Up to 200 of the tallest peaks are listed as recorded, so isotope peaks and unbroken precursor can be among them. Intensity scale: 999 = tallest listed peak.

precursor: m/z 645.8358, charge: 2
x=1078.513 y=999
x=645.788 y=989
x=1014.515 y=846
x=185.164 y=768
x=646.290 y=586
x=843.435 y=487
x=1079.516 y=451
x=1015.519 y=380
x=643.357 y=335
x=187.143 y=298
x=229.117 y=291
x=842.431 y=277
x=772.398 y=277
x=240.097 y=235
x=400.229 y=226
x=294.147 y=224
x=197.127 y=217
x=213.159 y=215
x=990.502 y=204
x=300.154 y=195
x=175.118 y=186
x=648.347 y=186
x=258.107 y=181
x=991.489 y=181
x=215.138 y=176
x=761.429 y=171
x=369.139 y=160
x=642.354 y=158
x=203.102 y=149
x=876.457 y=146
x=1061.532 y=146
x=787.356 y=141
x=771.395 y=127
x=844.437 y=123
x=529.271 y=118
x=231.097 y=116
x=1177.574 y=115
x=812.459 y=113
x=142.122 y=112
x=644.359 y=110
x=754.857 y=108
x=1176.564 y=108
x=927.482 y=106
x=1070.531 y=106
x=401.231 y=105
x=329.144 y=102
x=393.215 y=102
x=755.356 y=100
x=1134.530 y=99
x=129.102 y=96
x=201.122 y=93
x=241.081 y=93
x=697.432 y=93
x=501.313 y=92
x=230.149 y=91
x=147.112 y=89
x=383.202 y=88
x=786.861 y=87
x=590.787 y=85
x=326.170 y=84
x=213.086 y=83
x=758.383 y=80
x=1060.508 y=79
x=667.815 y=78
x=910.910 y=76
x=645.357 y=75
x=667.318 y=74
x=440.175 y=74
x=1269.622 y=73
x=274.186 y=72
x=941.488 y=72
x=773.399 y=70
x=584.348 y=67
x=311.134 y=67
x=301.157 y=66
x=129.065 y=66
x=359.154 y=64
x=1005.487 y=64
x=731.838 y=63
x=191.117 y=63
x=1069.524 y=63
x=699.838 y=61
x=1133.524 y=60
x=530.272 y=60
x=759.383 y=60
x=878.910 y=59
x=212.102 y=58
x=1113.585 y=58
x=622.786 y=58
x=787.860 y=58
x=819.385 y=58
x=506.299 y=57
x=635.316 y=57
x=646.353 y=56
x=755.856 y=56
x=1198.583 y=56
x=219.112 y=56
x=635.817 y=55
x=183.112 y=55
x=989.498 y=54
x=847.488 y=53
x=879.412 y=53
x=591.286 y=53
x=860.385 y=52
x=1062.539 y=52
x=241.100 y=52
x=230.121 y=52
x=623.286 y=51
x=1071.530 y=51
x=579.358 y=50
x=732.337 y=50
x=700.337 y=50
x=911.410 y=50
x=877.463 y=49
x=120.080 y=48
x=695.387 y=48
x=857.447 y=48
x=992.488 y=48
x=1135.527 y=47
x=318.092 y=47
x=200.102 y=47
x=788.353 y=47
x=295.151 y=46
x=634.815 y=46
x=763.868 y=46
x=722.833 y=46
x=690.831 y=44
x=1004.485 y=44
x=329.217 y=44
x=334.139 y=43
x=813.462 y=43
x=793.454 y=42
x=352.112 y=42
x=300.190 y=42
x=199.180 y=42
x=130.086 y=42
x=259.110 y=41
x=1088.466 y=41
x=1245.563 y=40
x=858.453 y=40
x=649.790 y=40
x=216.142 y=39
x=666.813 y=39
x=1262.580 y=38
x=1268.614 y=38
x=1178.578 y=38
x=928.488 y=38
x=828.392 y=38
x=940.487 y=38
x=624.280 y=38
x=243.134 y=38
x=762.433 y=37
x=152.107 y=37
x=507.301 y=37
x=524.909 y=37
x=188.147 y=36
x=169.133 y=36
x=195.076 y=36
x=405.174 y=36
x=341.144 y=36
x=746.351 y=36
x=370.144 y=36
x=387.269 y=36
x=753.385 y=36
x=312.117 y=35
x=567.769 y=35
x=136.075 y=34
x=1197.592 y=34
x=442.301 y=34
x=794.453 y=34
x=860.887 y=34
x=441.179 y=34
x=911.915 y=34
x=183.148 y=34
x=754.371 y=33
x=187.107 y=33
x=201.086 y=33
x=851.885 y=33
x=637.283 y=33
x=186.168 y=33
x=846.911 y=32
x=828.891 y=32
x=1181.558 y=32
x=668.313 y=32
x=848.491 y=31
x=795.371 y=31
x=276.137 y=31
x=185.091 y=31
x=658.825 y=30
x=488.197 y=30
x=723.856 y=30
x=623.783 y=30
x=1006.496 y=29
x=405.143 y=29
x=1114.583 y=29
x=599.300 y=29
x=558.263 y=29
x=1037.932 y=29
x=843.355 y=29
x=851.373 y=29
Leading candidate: LVSDDIM[Oxidation]NLVR - 99%
Calculated monoisotopic mass: 1289.6649 Da | Share of listed intensity explained: 29% | Cleavages seen: 10 of 10 | Residues whose order the peaks leave open: none
Assignments:
175.118 y1
185.164 a2
186.168 a2 M+1
213.159 b2
274.186 y2
300.190 b3
318.092 internal SDD
387.269 y3
501.313 y4
584.348 y5-CH4SO
648.347 y5
697.432 y6-CH4SO
761.429 y6
762.433 y6 M+1
812.459 y7-CH4SO
813.462 y7-CH4SO M+1
876.457 y7
877.463 y7 M+1
927.482 y8-CH4SO
928.488 y8-CH4SO M+1
991.489 y8
992.488 y8 M+1
1014.515 y9-CH4SO
1015.519 y9-CH4SO M+1
1060.508 y9-H2O
1078.513 y9
1079.516 y9 M+1
1113.585 y10-CH4SO
1114.583 y10-CH4SO M+1
1177.574 y10
1178.578 y10 M+1

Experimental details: Protease used: trypsin. Spectra were recorded on Orbitrap Fusion Lumos using HCD fragmentation.